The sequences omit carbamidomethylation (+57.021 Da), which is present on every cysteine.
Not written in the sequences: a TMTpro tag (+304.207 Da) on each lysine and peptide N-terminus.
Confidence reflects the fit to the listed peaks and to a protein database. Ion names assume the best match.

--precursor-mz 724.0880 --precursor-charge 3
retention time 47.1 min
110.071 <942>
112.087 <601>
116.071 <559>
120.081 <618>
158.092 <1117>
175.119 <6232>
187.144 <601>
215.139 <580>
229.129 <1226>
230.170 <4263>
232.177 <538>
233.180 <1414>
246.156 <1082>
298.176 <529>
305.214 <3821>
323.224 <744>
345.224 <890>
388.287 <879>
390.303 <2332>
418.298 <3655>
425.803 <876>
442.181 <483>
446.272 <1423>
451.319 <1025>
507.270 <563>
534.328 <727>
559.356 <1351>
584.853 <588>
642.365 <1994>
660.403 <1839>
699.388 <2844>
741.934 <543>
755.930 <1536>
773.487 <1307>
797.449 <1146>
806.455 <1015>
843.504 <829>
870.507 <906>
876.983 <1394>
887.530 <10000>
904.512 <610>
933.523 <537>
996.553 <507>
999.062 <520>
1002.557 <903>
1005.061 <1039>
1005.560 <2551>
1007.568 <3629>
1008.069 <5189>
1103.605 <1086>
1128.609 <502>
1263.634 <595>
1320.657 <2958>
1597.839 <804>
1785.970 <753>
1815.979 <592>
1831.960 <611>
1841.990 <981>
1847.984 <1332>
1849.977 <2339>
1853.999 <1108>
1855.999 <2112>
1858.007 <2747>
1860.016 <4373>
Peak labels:
mz,ion
112.087,Imm-R-NH3
158.092,y1-NH3
175.119,y1
187.144,internal LT-CO
215.139,internal LT
229.129,y2-NH3
246.156,y2
305.214,cleaved tag
345.224,y3
390.303,a1
418.298,b1
425.803,b2^2+
446.272,y4
534.328,b4^2+
559.356,y5
584.853,b5^2+
642.365,b6^2+
660.403,y6
699.388,b7^2+
755.930,b8^2+
773.487,y7
797.449,b9-H2O^2+
806.455,b9^2+
870.507,y8-NH3
876.983,y13^2+
887.530,y8
904.512,b11-H2O^2+
1002.557,y9
1103.605,y10
1263.634,y11
1320.657,y12
Assignment: IKGCTDNLTLTVAR (confident)
Modified residues: only the fixed ones
Calculated monoisotopic mass: 2169.2437 Da
Intensity explained: 55%
Backbone bonds with an ion: 13 of 13
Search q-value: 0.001
Precursor neutral mass: 2169.242 Da

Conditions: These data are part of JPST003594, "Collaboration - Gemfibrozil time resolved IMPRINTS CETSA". In terms of species, the sample is from Homo sapiens. The sample: strain: PC3; fraction: 17. Digestion was done with trypsin. Spectra from Q Exactive, fragmentation method HCD.